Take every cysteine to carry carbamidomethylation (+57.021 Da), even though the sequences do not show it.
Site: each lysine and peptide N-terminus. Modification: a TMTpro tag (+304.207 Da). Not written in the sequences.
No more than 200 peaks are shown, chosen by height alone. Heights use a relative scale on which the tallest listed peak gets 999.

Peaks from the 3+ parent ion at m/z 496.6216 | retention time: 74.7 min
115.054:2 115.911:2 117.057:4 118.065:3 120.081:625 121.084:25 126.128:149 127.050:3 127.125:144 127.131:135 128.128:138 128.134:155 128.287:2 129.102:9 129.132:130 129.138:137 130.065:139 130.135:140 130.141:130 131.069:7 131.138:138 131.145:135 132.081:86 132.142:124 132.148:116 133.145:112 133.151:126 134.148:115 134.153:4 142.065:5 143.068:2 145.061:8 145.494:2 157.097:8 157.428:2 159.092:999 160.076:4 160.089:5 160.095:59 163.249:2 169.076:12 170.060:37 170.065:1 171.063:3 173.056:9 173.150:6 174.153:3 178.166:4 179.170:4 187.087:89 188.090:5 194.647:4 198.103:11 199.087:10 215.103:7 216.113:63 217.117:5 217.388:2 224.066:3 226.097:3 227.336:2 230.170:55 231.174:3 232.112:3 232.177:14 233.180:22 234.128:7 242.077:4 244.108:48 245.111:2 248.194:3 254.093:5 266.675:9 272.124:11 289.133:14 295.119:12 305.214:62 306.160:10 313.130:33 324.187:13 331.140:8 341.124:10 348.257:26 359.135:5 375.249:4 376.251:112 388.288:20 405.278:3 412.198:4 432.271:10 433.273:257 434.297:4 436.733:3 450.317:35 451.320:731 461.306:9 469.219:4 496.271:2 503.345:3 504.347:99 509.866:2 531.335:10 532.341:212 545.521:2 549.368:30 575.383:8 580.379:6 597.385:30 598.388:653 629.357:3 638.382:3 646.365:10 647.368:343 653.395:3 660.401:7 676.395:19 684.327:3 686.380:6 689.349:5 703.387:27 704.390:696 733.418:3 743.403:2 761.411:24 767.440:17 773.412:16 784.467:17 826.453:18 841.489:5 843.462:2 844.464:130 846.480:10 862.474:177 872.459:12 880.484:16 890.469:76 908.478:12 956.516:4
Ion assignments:
451.32  y1
598.39  y2
784.47  y3
841.49  y4
956.52  y5
376.25  b1
433.27  b2
532.34  b3
647.37  b4
704.39  b5
890.47  b6
434.30  y1-NH3
580.38  y2-H2O
767.44  y3-NH3
629.36  b4-H2O
686.38  b5-H2O
872.46  b6-H2O
348.26  a1
405.28  a2
504.35  a3
676.40  a5
862.47  a6
129.10  internal GV-CO
145.06  internal DG-CO
157.10  internal GV
173.06  internal DG
215.10  internal VD
216.11  internal GW-CO
244.11  internal GW
272.12  internal GVD
359.14  internal DGW
120.08  immonium F
159.09  immonium W
305.21  cleaved tag
126.13  tag reporter
127.13  tag reporter
127.13  tag reporter
128.13  tag reporter
128.13  tag reporter
129.13  tag reporter
129.14  tag reporter
130.14  tag reporter
130.14  tag reporter
131.14  tag reporter
131.15  tag reporter
132.14  tag reporter
132.15  tag reporter
133.15  tag reporter
133.15  tag reporter
134.15  tag reporter
134.15  tag reporter
121.08  immonium F iso1
160.10  immonium W iso1
217.12  internal GW-CO iso1
245.11  internal GW iso1
Peptide: AGVDGWFK
Match probability: 99%
Modified residues: only the fixed ones | Chemical formula: C58[13C]14H108N12[15N]4O17 | Calculated mass: 1486.8429 Da | Matched intensity: 87% | Order not fixed by the main ion series: none

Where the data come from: Organism(s): Rattus norvegicus. Conditions of this sample: material: hippocampus; time: young adult (8 weeks old at start); tmt mix: ethanol gavage and water gavage rats; fraction: 11. The sample was digested using trypsin. MS/MS acquired on Q Exactive HF.